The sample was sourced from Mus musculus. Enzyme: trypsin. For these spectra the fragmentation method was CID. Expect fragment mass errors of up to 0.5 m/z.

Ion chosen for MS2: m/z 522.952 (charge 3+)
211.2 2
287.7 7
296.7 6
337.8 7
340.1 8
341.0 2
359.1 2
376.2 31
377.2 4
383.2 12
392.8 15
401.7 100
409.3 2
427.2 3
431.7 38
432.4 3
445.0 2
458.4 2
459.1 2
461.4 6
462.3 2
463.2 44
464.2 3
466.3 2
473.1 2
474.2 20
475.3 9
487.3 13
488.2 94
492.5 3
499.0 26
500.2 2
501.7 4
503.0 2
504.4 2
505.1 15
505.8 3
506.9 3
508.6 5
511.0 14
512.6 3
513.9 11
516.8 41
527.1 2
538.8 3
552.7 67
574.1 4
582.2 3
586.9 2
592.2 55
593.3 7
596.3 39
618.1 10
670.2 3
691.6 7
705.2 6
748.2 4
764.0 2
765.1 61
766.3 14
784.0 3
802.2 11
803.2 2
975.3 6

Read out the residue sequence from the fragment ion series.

Taking the precursor at m/z 522.952 with its charge of 3+, we get a neutral mass of 1565.834 Da.

The y series goes from the C-terminus, and its starting value is water plus a proton (19.018):
y1 376.2: +357.2 = K(+229.16)
y2 463.2: +87.0 = S
y3 592.2: +129.0 = E
y4 705.2: +113.0 = L/I
y5 802.2: +97.0 = P
Taking the last y ion from MH+ leaves 764.6 = residues left unassigned

From a start of one proton (1.007), the b ions read from the N-terminal end:
b 618.1: +617.1 = residues left unassigned
b 765.1: +147.0 = F
b 975.3: +210.2 = a gap that fits L/I + P (order open)
Beyond the last b ion, up to the whole peptide (MH+, less water): 573.5 = residues left unassigned

That gives [617.1]FPLESK[TMT6plex]; these steps do not settle the rest. Read L as L or I.

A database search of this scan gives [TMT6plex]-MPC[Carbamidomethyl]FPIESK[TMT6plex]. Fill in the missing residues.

The gap of 617.1 is [TMT6plex]-MPC[Carbamidomethyl], calculated 617.287.
Its calculated mass is 1565.835 Da, and the precursor gives 1565.834.

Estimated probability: 99%
Fragment annotation: 401.7 y5²⁺, 488.2 b6²⁺, 552.7 b7²⁺, 765.1 b4, 592.2 y3, 463.2 y2, 516.8 p-H2O³⁺, 596.3 b8²⁺, 431.7 b5²⁺, 376.2 y1, 392.8 y5-H2O²⁺, 766.3 b4+i, 383.2 b4²⁺, 802.2 y5, 618.1 b3, 593.3 y3+i, 705.2 y4, 975.3 b6, 377.2 y1+i, 574.1 y3-H2O, 464.2 y2+i, 803.2 y5+i